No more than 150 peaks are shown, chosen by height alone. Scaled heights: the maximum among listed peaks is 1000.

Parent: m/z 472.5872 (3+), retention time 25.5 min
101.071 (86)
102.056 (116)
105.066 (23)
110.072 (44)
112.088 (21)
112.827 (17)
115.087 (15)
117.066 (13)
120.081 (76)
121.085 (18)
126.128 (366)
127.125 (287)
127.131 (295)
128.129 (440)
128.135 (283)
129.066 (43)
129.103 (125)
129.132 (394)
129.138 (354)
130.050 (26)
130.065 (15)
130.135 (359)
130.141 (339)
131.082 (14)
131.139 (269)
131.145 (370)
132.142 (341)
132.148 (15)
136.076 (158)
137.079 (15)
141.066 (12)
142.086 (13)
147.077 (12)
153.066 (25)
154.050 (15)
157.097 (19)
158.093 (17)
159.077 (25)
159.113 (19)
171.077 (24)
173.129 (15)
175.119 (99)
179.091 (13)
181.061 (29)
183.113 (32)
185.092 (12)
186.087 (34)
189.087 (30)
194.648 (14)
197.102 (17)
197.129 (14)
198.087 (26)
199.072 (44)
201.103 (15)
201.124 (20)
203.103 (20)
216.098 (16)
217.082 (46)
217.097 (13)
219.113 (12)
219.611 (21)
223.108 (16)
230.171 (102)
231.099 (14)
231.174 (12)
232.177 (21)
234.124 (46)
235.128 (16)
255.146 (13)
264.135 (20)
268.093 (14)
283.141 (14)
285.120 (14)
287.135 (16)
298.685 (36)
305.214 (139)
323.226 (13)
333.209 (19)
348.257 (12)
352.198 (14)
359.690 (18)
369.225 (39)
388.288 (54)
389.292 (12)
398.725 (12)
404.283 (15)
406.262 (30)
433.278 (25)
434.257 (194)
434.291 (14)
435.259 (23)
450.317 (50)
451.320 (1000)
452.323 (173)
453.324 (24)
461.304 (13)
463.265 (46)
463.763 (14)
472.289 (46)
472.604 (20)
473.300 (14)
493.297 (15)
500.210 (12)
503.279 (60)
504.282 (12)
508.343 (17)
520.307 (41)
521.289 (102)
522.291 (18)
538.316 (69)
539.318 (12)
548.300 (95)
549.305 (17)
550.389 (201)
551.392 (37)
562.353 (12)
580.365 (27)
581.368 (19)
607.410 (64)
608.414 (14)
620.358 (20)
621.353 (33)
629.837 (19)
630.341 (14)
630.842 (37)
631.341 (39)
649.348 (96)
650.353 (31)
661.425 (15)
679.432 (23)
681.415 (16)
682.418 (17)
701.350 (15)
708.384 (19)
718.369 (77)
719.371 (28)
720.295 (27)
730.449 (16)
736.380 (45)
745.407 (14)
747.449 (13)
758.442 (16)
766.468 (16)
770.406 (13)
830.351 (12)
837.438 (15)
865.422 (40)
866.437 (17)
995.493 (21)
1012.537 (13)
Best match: TGQGSSYGAGVK[TMTpro] - 0.55
Peak identities: 101.07 = imm. Q; 126.13 = tag reporter; 127.13 = tag reporter; 127.13 = tag reporter; 128.13 = tag reporter; 128.14 = tag reporter; 129.13 = tag reporter; 129.14 = tag reporter; 130.14 = tag reporter; 130.14 = tag reporter; 131.14 = tag reporter; 131.15 = tag reporter; 132.14 = tag reporter; 132.15 = tag reporter; 136.08 = imm. Y; 137.08 = imm. Y iso1; 141.07 = b2-H2O; 159.08 = b2; 186.09 = int(GAG); 287.14 = b3; 305.21 = whole tag; 434.29 = y1-NH3; 451.32 = y1; 452.32 = y1 iso1; 453.32 = y1 iso2; 500.21 = b6-H2O; 550.39 = y2; 551.39 = y2 iso1; 607.41 = y3; 608.41 = y3 iso1; 661.43 = y4-NH3; 720.30 = b8-H2O

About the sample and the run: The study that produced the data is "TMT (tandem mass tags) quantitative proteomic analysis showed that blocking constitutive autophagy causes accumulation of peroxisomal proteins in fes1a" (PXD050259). The sample is from Arabidopsis thaliana. Proteins were proteolysed with trypsin. The peptide ions were fragmented by HCD; the mass spectrometer was Q Exactive HF.